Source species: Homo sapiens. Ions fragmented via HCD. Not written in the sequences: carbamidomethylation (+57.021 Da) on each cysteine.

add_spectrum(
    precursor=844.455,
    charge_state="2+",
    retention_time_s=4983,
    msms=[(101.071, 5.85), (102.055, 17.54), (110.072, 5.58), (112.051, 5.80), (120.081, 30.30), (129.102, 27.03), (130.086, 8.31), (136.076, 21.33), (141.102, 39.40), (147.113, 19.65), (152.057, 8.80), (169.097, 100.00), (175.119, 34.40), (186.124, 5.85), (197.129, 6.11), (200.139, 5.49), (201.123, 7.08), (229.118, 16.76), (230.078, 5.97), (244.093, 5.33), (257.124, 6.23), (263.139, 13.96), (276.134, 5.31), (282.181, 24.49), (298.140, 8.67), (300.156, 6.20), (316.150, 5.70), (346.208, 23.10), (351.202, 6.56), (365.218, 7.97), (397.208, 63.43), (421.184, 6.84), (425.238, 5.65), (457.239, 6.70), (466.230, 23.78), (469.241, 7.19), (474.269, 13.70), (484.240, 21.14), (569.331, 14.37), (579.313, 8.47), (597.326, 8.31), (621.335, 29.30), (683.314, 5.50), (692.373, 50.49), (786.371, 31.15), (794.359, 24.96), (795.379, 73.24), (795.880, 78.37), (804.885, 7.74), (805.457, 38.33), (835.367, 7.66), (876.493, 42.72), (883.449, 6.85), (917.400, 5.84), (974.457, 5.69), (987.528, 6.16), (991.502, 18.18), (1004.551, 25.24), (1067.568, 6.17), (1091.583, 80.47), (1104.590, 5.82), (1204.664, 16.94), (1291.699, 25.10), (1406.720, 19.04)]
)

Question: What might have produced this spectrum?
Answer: PALDSLSQAIAFQQAK
Assignment confidence: 0.99
Alternative assignments: none in contention

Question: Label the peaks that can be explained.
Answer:
imm Q: 101.071
imm F: 120.081
y1-H2O+: 129.102
y1-NH3+: 130.086
a2+: 141.102
y1+: 147.113
b2+: 169.097
y2-H2O+: 200.139
y2-NH3+: 201.123
internal-LD: 229.118
internal-QQ: 257.124
internal-FQ: 276.134
b3+: 282.181
internal-LDS-H2O: 298.140
internal-ALD: 300.156
internal-LDS: 316.150
y3+: 346.208
b4+: 397.208
y4-NH3+: 457.239
b5-H2O+: 466.230
y4+: 474.269
b5+: 484.240
a6+: 569.331
b6-H2O+: 579.313
b6+: 597.326
y5+: 621.335
y6+: 692.373
y7+: 805.457
y8+: 876.493
b9+: 883.449
y9-NH3+: 987.528
y9+: 1004.551
b11+: 1067.568
y10+: 1091.583
y11+: 1204.664
y12+: 1291.699
y13+: 1406.720

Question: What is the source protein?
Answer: Zinc finger CCHC-type and RNA-binding motif-containing protein 1 (ZCRB1, Q8TBF4), residues 162 to 177.

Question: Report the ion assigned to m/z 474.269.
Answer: m/z 474.269 corresponds to y4+, i.e. the last 4 residues (QQAK), charge 1+.

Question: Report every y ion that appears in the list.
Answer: y1, y3, y4, y5, y6, y7, y8, y9, y10, y11, y12 and y13.

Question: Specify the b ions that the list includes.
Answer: b2, b3, b4, b5, b6, b9 and b11.